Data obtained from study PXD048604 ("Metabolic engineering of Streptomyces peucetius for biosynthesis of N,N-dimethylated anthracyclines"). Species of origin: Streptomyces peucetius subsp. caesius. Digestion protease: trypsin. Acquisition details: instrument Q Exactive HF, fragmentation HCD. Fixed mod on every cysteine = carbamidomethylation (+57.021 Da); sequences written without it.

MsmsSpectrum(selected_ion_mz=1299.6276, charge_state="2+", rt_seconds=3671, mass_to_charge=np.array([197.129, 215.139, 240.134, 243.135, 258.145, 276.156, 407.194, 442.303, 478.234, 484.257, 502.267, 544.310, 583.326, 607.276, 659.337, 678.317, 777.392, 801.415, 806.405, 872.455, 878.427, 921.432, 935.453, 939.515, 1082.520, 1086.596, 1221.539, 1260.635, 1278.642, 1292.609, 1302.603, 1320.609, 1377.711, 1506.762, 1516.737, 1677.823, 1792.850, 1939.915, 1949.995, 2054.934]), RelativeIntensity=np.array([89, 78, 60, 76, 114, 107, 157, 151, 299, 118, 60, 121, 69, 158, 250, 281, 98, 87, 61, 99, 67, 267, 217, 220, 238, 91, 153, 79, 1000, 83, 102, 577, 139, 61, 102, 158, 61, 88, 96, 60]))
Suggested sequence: KAGTSVDFDGNEVPVFGTVAEAMEK [confident]
Monoisotopic mass: 2597.2319 Da
Error: +3.4 ppm
Intensity explained: 82%
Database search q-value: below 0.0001
Measured neutral mass: 2597.241 Da
Residues whose order the peaks leave open: K1-V6, G10-N11, P14-V15, T18-V19, E24-K25
What each peak is:
* 197.129 = internal VP
* 240.134 = b3-NH3
* 258.145 = y2-H2O
* 276.156 = y2
* 407.194 = y3
* 478.234 = y4
* 502.267 = internal PVFGT
* 544.310 = b6
* 607.276 = y5
* 659.337 = b7
* 678.317 = y6
* 806.405 = b8
* 878.427 = y8
* 921.432 = b9
* 935.453 = y9
* 1082.520 = y10
* 1221.539 = b12
* 1260.635 = y12-H2O
* 1278.642 = y12
* 1292.609 = a13
* 1302.603 = b13-H2O
* 1320.609 = b13
* 1377.711 = y13
* 1506.762 = y14
* 1516.737 = b15
* 1677.823 = y16
* 1792.850 = y17
* 1939.915 = y18
* 2054.934 = y19